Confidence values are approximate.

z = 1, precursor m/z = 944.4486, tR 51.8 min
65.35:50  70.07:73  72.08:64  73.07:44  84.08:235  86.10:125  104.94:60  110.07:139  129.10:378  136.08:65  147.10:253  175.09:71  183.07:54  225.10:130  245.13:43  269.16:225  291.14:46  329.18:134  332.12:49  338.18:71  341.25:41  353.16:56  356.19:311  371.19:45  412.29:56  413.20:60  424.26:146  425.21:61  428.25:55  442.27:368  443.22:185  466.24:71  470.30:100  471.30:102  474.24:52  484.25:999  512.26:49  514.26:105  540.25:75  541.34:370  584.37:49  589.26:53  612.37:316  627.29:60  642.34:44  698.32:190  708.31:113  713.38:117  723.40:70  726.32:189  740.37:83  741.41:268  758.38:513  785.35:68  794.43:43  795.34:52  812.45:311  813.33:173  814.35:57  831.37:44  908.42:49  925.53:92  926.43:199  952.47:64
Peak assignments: Imm-P = 70.07, Imm-L/I = 86.10, Imm-H = 110.07, y3-H2O = 338.18, y3 = 356.19, y4-H2O = 425.21, y4 = 443.22, y5 = 514.26, int. PFASH = 540.25, b6 = 589.26, int. PFASHS = 627.29, a7 = 698.32, b7-H2O = 708.31, b7 = 726.32, y7-H2O = 740.37, y7 = 758.38, b8-H2O = 795.34, precursor-H2O = 926.43
What it could be: {"GEPFASHSL": 0.99}
Calculated mass: 943.4399 Da; Precursor mass error: +1.5 ppm; Share of listed intensity explained: 29%; Bond coverage: 5 of 8; Taxon: Homo sapiens

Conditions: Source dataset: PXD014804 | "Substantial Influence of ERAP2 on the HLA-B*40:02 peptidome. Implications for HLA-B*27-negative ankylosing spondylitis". The sample comes from Homo sapiens. Protease digestion: not performed. Spectra were acquired by HCD fragmentation; the instrument was Q Exactive.